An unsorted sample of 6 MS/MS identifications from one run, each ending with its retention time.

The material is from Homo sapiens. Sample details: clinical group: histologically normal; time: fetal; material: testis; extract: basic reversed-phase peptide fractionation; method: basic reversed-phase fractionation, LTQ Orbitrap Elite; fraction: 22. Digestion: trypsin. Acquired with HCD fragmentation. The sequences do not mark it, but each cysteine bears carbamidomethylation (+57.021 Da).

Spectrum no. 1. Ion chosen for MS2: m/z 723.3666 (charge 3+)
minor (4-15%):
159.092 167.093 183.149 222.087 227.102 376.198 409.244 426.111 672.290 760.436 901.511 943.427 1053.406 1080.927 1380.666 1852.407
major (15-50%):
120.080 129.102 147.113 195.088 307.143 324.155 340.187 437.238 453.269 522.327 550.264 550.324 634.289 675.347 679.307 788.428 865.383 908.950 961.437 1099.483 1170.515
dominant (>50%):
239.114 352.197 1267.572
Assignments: y1 (147.113); y2 (307.143); y4 (550.264); y5 (679.307); y6 (865.383); y8 (1099.483); y9 (1170.515); y10 (1267.572); y10++ (634.289); y11 (1380.666); y15++ (908.950); b2 (239.114); b3 (352.197); b6 (675.347); b7 (788.428); b8 (901.511); y1-H2O (129.102); a7 (760.436); internal-PE (227.102); internal-PPE (324.155); internal-PEL (340.187); internal-LPPE (437.238); internal-PELL (453.269); internal-PPELL (550.324); immonium F (120.080); immonium W (159.092)
Best match: THLPPELLPASFWEKDCK
Match probability: 99%
Elution time: 46.5 minutes

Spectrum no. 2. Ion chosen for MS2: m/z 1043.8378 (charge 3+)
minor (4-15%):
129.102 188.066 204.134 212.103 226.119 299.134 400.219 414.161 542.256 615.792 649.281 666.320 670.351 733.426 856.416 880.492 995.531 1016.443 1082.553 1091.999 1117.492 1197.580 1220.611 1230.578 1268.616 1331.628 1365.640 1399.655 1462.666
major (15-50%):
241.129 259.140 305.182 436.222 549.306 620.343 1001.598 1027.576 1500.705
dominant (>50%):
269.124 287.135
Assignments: y2 (204.134); y3 (305.182); y4 (436.222); y5 (549.306); y6 (620.343); y7 (733.426); y8 (880.492); y9 (995.531); y10 (1082.553); y11 (1197.580); y12 (1268.616); y13 (1399.655); y14 (1500.705); y25++ (1365.640); b2 (188.066); b3 (287.135); b4 (400.219); y1-H2O (129.102); b3-H2O (269.124); a3 (259.140); internal-PN (212.103); internal-PNS (299.134); internal-PNSD (414.161); internal-PNSDK (542.256); internal-PNSDKK (670.351)
Best match: [+43.0058]-GSVLPNSDKKADCTITMADSDFLALMTGK
Match probability: 99%
Elution time: 67.6 minutes

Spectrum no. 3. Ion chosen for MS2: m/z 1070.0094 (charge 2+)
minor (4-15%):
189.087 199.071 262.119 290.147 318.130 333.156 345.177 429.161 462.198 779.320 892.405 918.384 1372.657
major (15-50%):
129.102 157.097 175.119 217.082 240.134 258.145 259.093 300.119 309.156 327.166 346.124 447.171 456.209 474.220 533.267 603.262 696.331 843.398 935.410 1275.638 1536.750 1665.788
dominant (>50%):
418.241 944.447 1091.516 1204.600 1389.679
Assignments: y1 (175.119); y2 (290.147); y3 (418.241); y4 (533.267); y5 (696.331); y6 (843.398); y7 (944.447); y8 (1091.516); y9 (1204.600); y10 (1275.638); y11 (1389.679); y12 (1536.750); y13 (1665.788); b1 (157.097); b2 (258.145); b3 (345.177); b4 (474.220); b5 (603.262); b8 (935.410); y11-NH3 (1372.657); b2-H2O (240.134); b3-H2O (327.166); b4-H2O (456.209); b8-NH3 (918.384); a1 (129.102); internal-TS (189.087); internal-SE-H2O (199.071); internal-SE (217.082); internal-EE (259.093); internal-FN (262.119); internal-TSE-H2O (300.119); internal-TSE (318.130); internal-FNA (333.156); internal-SEE (346.124); internal-TSEE (447.171); internal-EFNA (462.198)
Best match: [+43.0058]-LTSEEFNAIFTFYDKDR
Match probability: 99%
Elution time: 72.7 minutes

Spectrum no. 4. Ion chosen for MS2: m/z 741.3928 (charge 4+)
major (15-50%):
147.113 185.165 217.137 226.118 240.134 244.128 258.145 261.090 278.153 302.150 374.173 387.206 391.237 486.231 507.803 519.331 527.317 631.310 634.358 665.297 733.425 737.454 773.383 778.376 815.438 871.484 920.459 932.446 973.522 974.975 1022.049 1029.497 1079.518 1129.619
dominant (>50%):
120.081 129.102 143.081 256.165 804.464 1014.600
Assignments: y1 (147.113); y2 (278.153); y3 (391.237); y4 (519.331); y5 (634.358); y6 (733.425); y7 (804.464); y9 (1014.600); y9++ (507.803); y10 (1129.619); y15++ (871.484); y17++ (973.522); y18++ (1022.049); b1 (143.081); b2 (256.165); b3 (387.206); b6 (773.383); b7 (920.459); b16++ (974.975); y1-H2O (129.102); internal-EK-H2O (240.134); internal-KD (244.128); internal-EK (258.145); internal-ME (261.090); internal-FPG (302.150); internal-LME (374.173); internal-NQKD (486.231); immonium F (120.081)
Best match: [+43.0058]-VLMEKEFPGFLENQKDPLAVDKIMK
Match probability: 99%
Elution time: 61.0 minutes

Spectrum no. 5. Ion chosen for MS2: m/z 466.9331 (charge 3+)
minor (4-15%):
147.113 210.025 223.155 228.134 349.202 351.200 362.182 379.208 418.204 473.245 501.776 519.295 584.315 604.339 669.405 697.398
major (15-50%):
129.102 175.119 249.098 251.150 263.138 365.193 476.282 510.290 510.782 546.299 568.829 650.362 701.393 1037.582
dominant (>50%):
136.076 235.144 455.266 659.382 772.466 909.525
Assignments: y1 (175.119); y3 (418.204); y4 (546.299); y5 (659.382); y6 (772.466); y7 (909.525); y7++ (455.266); y8 (1037.582); y8++ (519.295); y9++ (568.829); y10++ (650.362); b2 (263.138); y8-H2O++ (510.290); y8-NH3++ (510.782); a2 (235.144); internal-HL-CO (223.155); internal-VQ (228.134); internal-HL (251.150); internal-VQH (365.193); internal-QHL (379.208); immonium Y (136.076)
Best match: VYVQHLLKQDR
Match probability: 99%
Elution time: 23.1 minutes

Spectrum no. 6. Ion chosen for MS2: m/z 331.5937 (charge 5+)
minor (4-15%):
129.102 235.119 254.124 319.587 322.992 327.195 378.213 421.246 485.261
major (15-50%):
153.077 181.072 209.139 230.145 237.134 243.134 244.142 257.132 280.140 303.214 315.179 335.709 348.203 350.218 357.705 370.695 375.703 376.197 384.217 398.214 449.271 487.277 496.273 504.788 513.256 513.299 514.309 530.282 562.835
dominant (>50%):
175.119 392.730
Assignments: y1 (175.119); y2 (303.214); y4 (514.309); y5++ (335.709); y6++ (392.730); y7++ (449.271); y8++ (513.299); y9++ (562.835); y10+++ (421.246); b1 (181.072); b2 (280.140); b4 (530.282); b5++ (315.179); y5-NH3++ (327.195); y6-NH3++ (384.217); y8-NH3++ (504.788); b6-NH3++ (370.695); a1 (153.077); internal-HV-CO (209.139); internal-HV (237.134); internal-VLH (350.218)
Best match: [+43.0058]-HVLHVQLNRPNKR
Match probability: 99%
Elution time: 20.4 minutes